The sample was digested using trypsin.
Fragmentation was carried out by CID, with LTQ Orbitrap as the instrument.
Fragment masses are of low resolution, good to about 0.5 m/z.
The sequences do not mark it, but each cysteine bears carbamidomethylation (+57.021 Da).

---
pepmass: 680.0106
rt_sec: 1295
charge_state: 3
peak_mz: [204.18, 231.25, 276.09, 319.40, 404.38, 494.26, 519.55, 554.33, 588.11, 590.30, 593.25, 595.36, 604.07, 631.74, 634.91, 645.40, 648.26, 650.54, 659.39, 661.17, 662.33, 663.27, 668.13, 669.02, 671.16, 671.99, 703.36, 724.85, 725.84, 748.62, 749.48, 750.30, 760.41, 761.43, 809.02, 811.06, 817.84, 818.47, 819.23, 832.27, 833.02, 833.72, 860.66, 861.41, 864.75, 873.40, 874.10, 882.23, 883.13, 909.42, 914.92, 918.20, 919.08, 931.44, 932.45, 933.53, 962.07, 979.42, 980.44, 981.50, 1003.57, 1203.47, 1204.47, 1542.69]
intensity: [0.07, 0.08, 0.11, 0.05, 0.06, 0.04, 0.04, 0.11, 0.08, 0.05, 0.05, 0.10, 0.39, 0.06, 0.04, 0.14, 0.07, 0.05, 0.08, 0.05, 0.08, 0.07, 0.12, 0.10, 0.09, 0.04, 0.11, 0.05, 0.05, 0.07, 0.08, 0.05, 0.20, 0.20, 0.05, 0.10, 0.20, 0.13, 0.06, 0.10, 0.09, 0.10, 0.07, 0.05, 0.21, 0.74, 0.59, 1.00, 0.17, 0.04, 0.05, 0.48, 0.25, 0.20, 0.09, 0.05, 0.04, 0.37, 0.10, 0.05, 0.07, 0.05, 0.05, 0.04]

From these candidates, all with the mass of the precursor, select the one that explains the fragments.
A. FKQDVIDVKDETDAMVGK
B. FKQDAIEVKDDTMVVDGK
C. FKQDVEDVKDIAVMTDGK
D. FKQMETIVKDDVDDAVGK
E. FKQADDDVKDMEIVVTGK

B, i.e. FKQDAIEVKDDTMVVDGK.

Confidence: high
Ion assignments: y2 204.18, b2 276.09, y10 2+ 554.33, b10 2+ 588.11, b5 590.30, y11 2+ 604.07, b11 2+ 645.40, y6 648.26, y12-H2O 2+ 659.39, y12 2+ 668.13, b6 703.36, y13 2+ 724.85, y7 749.48, y7 13C 750.30, y14 2+ 760.41, y15-H2O 2+ 809.02, b14 2+ 811.06, y15 2+ 817.84, b7 832.27, b15 2+ 860.66, y16-H2O 2+ or y16-NH3 2+ 873.40, y16 2+ 882.23, b16 2+ 918.20, b8 931.44, b8 13C 932.45, y9 979.42, y9 13C 980.44